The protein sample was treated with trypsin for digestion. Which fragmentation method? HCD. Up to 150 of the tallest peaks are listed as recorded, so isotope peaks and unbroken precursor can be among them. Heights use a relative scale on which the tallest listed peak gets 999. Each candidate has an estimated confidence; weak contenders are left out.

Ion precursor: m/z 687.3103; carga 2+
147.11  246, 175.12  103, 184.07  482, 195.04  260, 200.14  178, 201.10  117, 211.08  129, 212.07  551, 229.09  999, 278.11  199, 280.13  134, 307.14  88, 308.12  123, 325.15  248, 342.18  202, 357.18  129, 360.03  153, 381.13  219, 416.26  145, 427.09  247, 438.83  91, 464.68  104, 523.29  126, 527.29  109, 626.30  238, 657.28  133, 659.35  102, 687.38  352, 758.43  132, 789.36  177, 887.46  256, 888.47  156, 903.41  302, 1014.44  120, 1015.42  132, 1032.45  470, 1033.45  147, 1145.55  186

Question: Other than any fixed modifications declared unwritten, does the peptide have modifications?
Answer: No, there is none to report.

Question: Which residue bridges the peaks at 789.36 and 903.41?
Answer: The peaks are 114.05 apart, matching asparagine (N) with residue mass 114.04.

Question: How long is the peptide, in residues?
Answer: It contains 11 residues.

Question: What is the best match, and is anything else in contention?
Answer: NNLENYCYNVK (confident, 99%)

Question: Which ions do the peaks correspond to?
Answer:
ion	m/z
b(2)	229.09
b(2)-17	212.07
y(8)	1032.45
y(7)	903.41
b(3)-17	325.15
y(1)	147.11
y(5)	626.30
int NYC	381.13
b(3)	342.18
int NY	278.11
y(9)	1145.55
y(6)	789.36
y(8) iso1	1033.45
y(8)-17	1015.42
int NLE	357.18
b(2)-18	211.08
y(4)	523.29
y(8)-18	1014.44
a(2)	201.10

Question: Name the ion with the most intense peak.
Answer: Ion: b(2). m/z: 229.09. Corresponds to the first 2 residues (NN), charge 1+.

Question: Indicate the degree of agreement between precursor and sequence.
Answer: Theory gives m/z 687.3114; the error is then -1.5 ppm.

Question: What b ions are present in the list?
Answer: b2 and b3.

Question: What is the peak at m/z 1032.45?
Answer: Peak m/z 1032.45 -> y(8): the last 8 residues (ENYCYNVK), charge 1+.